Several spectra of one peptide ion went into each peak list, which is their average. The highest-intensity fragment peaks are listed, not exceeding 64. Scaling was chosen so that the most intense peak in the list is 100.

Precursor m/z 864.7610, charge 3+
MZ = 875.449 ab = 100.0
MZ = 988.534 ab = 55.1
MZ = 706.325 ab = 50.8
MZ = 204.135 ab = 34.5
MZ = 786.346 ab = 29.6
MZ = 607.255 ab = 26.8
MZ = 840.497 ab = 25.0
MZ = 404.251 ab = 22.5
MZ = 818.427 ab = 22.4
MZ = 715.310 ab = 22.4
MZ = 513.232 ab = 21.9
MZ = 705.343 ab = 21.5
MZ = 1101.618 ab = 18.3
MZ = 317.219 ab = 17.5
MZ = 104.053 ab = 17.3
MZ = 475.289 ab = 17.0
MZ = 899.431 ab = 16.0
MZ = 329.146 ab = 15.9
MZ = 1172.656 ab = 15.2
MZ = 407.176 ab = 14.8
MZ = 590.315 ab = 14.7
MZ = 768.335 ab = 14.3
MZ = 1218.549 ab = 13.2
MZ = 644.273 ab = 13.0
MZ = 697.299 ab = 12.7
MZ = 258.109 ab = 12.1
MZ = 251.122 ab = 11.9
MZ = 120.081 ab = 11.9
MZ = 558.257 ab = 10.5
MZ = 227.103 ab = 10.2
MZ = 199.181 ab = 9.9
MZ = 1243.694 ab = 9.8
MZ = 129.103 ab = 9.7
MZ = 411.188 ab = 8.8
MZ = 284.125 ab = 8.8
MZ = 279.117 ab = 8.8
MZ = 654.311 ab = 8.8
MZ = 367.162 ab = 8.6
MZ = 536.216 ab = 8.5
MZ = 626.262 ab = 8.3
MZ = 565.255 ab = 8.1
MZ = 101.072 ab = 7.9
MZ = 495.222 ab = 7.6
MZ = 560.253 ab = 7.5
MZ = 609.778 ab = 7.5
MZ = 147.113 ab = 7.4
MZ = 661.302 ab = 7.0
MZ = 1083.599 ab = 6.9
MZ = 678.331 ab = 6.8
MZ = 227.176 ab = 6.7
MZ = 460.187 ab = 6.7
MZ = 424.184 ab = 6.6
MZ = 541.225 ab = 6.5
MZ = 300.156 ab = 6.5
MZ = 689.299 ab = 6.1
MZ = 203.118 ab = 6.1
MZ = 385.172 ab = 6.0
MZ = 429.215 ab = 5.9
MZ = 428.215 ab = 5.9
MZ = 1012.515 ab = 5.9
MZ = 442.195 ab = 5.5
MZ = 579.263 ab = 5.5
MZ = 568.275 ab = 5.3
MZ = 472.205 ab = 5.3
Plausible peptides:
- FMQEAVPEGTGAMAAIIGLDDASIGK - confident, 99%
Backbone bonds with an ion: 19 of 25
Explained peaks:
147.113: y1+
204.135: y2+
317.219: y3+
404.251: y4+
475.289: y5+
590.315: y6+
705.343: y7+
818.427: y8+
875.449: y9+
988.534: y10+
1101.618: y11+
1172.656: y12+
1243.694: y13+
279.117: b2+
407.176: b3+
536.216: b4+
607.255: b5+
706.325: b6+
1218.549: b12+
129.103: y1-H2O+
1083.599: y11-H2O+
689.299: b6-NH3+
786.346: b7-NH3+
251.122: a2+
579.263: a5+
678.331: a6+
199.181: internal-II-CO
227.103: internal-PE
227.176: internal-II
258.109: internal-QE
284.125: internal-PEG
300.156: internal-EAV
329.146: internal-QEA
385.172: internal-PEGT
428.215: internal-QEAV
442.195: internal-PEGTG
460.187: internal-MQEA
513.232: internal-PEGTGA
101.072: immonium Q
104.053: immonium M
120.081: immonium F

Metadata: Origin (species): Escherichia coli. MS2 fragmentation method: HCD.